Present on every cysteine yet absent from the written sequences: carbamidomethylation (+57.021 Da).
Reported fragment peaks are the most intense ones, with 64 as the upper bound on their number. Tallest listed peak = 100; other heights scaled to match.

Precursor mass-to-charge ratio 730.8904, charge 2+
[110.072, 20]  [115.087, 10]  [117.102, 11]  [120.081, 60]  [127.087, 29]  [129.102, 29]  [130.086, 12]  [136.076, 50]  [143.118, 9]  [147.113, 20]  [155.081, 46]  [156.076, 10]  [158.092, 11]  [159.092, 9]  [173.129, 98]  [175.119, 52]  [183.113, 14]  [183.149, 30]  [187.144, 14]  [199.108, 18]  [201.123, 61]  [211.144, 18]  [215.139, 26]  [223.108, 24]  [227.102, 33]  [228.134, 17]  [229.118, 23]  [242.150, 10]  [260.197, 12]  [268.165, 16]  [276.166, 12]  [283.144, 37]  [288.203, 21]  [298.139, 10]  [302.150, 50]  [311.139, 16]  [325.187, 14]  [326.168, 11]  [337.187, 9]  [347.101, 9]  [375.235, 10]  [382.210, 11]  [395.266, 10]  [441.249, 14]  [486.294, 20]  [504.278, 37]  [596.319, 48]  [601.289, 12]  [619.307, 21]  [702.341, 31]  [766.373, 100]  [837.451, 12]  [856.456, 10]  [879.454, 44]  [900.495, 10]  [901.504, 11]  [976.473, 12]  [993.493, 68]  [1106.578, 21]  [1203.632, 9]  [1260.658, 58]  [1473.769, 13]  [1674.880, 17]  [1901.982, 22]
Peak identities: 175.119 (y1+ +R), 375.235 (y3+ +TV), 504.278 (y4+ +E), 619.307 (y5+ +D), 766.373 (y6+ +F), 879.454 (y7+ +I), 993.493 (y8+ +N), 1106.578 (y9+ +L), 1203.632 (y10+ +P), 1260.658 (y11+ +G), 201.123 (b2+ +TV), 158.092 (y1-NH3+), 601.289 (y5-H2O+), 976.473 (y8-NH3+), 183.113 (b2-H2O+), 337.187 (b4-H2O+), 173.129 (a2+), 127.087 (int GP-CO), 155.081 (int GP), 183.149 (int PL-CO), 211.144 (int PL), 228.134 (int LN), 268.165 (int GPL), 325.187 (int PLN), 382.210 (int GPLN), 120.081 (immonium F)
Top hit: TVGPLNIFDETVR (prob. 0.99)
PTMs: none
Elemental formula: C65H105N17O21
Error: -0.6 ppm
Explained intensity: 55%
Bond coverage: 10 of 12
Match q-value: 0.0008
Measured neutral mass: 1459.766 Da
Order not fixed by the main ion series: T1-V2, T11-V12

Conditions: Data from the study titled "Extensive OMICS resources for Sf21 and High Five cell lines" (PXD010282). Species listed for the study: Spodoptera frugiperda and Trichoplusia ni. Sample details: strain: Sf21; material: cells; extract: tryptic peptides, high pH reversed-phase prefractionated; method: MaxQuant Andromeda peak list, HCD FTMS. Proteins were subjected to digestion with trypsin. Note that fragments of known charge are reported as if singly charged.